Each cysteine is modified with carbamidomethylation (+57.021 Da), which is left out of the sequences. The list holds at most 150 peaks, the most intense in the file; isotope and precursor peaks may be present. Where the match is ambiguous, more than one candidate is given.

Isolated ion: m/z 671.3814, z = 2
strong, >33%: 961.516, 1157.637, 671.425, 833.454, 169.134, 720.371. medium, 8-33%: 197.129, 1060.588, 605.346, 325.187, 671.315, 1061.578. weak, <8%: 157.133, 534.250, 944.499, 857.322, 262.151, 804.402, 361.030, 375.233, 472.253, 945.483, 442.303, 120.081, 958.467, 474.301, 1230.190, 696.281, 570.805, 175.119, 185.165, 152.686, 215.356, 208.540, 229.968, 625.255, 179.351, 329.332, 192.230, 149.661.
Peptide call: LAPVQLDMVISR (almost certain)
Mods: none
Molecular formula: C59H104N16O17S
Calculated monoisotopic mass: 1340.7486 Da
Intensity explained: 73%
Cleavages seen: 10 of 11
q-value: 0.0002
Source protein: Uncharacterized protein LOC113504486 (LOC113504486, A0A7E5WPF0)
Precursor neutral mass: 1340.748 Da
Order not fixed by the main ion series: L1-A2
Identified fragments: y1 175.119, y2 262.151, y3 375.233, y4 474.301, y5 605.346, y6 720.371, y7 833.454, y8 961.516, y9 1060.588, y10 1157.637, y8-17 944.499, y8-18^2+ 472.253, y10-17^2+ 570.805, a2 157.133, PV-28 internal 169.134, PV internal 197.129, PVQ internal 325.187

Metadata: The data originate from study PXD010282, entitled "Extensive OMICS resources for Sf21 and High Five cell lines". The study covers Spodoptera frugiperda and Trichoplusia ni. Sample conditions: strain: High Five; material: cells; extract: tryptic peptides, high pH reversed-phase prefractionated; method: MaxQuant Andromeda peak list, HCD FTMS. Cleaved with trypsin. The peak lists were processed by MaxQuant, which moves fragments of known charge to their 1+ m/z.